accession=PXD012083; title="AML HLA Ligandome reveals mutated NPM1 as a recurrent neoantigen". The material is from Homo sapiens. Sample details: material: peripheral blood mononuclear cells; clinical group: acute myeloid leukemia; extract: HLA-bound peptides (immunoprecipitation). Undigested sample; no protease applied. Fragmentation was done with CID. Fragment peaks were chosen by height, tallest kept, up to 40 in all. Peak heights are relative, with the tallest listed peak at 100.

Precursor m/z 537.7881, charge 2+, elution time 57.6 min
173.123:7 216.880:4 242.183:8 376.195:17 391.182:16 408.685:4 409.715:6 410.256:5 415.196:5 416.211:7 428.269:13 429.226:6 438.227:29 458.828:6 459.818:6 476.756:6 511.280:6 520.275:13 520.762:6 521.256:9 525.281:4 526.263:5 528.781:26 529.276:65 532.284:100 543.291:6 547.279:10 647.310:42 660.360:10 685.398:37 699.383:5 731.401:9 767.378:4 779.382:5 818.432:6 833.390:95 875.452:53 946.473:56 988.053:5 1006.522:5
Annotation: [(242.183, "b2"), (376.195, "y3"), (408.685, "y7-NH3++"), (410.256, "b3-H2O"), (415.196, "int LWD"), (428.269, "b3"), (525.281, "b4-H2O"), (526.263, "b4-NH3"), (528.781, "precursor-H2O++"), (529.276, "precursor-NH3++"), (532.284, "y5"), (543.291, "b4"), (647.310, "y6"), (699.383, "b6"), (833.390, "y7"), (946.473, "y8")]
Rank 1: KLWDGVSNR
Probability correct: 0.99
Lower-ranked matches: none
Chemical formula: C47H75N15O14 | Calculated mass: 1073.5618 Da | Error: -0.1 ppm | Intensity explained: 63% | Bond coverage: 5 of 8 | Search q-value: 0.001 | Protein's organism: Homo sapiens | Measured neutral mass: 1073.562 Da